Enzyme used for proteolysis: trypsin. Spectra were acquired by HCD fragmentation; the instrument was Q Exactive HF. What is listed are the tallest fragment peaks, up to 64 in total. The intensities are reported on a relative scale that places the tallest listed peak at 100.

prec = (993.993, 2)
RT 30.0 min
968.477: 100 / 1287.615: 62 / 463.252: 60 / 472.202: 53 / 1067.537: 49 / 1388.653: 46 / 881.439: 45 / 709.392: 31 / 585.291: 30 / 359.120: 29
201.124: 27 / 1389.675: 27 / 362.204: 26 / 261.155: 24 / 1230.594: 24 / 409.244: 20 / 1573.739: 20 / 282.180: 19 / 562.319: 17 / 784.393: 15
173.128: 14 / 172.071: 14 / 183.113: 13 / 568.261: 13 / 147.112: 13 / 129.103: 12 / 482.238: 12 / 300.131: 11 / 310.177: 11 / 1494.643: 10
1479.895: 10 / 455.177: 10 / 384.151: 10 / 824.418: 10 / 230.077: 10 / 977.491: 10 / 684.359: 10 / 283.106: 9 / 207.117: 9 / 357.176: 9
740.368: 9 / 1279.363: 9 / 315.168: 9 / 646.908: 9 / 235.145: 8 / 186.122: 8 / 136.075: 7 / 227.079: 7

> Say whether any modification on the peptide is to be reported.
Nope.

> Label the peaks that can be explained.
ion	m/z
y1 +K	147.112
y3 +GG	261.155
y4 +T	362.204
y5 +T	463.252
y6 +V	562.319
y7 +F	709.392
y8 +D	824.418
y9 +G	881.439
y10 +S	968.477
y11 +V	1067.537
y12 +Y	1230.594
y13 +G	1287.615
y14 +T	1388.653
y16 +GQ	1573.739
b2 +VT	201.124
y1-H2O	129.103
y2-H2O	186.122
b2-H2O	183.113
b3-H2O	282.180
b8-NH3	740.368
a2	173.128
NG internal	172.071
NGQ internal	300.131
TVN internal	315.168
imm(Y)	136.075

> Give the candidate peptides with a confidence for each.
VTVNGQTGYVSGDFVTTGGK
Estimated confidence: very strong, 99%

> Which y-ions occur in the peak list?
y1, y3, y4, y5, y6, y7, y8, y9, y10, y11, y12, y13, y14 and y16.

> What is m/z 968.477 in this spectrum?
At m/z 968.477 the ion is y10, which denotes the last 10 residues (SGDFVTTGGK), charge 1+.

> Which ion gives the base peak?
m/z 968.477 represents y10, namely the last 10 residues (SGDFVTTGGK), charge 1+.